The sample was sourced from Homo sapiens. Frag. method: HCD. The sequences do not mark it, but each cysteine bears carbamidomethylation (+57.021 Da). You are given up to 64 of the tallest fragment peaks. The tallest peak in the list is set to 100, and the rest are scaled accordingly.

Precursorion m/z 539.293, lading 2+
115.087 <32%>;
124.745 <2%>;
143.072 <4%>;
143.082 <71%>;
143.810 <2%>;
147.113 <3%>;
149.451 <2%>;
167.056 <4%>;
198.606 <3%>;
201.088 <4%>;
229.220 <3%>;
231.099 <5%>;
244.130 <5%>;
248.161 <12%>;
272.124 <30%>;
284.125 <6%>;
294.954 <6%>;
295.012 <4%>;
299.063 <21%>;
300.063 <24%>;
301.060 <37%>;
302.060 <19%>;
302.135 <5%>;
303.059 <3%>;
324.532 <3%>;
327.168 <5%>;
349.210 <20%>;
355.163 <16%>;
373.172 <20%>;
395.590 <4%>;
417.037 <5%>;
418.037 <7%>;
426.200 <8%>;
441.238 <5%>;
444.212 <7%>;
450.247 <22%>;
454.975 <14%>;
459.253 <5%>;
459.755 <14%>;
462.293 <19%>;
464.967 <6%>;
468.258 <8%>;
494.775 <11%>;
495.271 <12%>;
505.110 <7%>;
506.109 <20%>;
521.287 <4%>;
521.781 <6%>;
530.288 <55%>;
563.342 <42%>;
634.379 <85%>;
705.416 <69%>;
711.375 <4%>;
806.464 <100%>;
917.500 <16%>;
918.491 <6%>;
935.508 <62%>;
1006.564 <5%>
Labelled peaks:
mz,ion
147.113,y1 +K
248.161,y2 +T
349.210,y3 +T
462.293,y4 +L
563.342,y5 +T
634.379,y6 +A
705.416,y7 +A
806.464,y8 +T
935.508,y9 +E
468.258,y9^2+
143.082,b2 +AA
272.124,b3 +E
373.172,b4 +T
444.212,b5 +A
917.500,y9-H2O
459.253,y9-H2O^2+
494.775,y10-H2O^2+
355.163,b4-H2O
426.200,b5-H2O
711.375,b8-H2O
115.087,a2
244.130,a3
530.288,parent-H2O^2+
201.088,int(AE)
231.099,int(ET)
284.125,int(AET-H2O)
302.135,int(AET)
ID: AAETAATLTTK (almost certain, 99%)
Monoisotopic mass: 1076.5714 Da; Intensity explained: 72%; Backbone bonds with an ion: 9 of 10; Protein match: Ribonucleoside-diphosphate reductase large subunit (RRM1, P23921); Position in protein: 60-70